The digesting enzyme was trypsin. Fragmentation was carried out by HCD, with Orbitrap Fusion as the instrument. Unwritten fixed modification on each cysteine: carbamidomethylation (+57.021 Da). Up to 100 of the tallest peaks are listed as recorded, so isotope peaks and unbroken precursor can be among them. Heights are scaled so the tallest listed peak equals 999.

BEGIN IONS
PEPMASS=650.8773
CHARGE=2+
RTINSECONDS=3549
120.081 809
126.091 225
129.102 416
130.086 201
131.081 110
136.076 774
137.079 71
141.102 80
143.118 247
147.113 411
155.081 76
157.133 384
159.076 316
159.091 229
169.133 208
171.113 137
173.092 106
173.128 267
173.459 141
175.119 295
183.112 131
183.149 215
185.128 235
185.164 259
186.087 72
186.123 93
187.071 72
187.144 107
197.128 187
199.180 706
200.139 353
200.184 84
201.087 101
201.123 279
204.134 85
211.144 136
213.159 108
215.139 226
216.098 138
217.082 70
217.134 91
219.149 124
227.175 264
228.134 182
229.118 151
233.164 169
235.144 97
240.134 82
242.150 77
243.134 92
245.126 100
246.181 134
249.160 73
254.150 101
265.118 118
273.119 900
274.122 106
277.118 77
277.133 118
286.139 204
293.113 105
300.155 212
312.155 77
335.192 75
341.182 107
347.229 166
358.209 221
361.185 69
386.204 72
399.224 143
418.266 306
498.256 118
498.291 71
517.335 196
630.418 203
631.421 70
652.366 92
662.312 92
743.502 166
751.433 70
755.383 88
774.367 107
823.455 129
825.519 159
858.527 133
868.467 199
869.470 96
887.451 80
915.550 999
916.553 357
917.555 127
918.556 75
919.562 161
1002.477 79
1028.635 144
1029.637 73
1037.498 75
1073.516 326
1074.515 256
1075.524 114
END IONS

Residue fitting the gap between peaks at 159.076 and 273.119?
The spacing comes out at 114.043. That corresponds to asparagine (N), residue mass 114.043.

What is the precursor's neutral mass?
(m/z − 1.00728) × 2 = 1299.740 Da.

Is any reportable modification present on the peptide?
No reportable modification.

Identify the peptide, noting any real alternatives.
TGNIGDIIVATVK (99%)

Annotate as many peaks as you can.
y1 at 147.113; y2 at 246.181; y3 at 347.229; y4 at 418.266; y5 at 517.335; y6 at 630.418; y7 at 743.502; y8 at 858.527; y9 at 915.550; y10 at 1028.635; b2 at 159.076; b3 at 273.119; b4 at 386.204; y1-18 at 129.102; y1-17 at 130.086; a2 at 131.081; a3 at 245.126; a4 at 358.209; internal IGD at 286.139; internal IGDI at 399.224; b3 isotope at 274.122; y6 isotope at 631.421; y9 isotope at 916.553; y9 2nd isotope at 917.555; y9 3rd isotope at 918.556; y10 isotope at 1029.637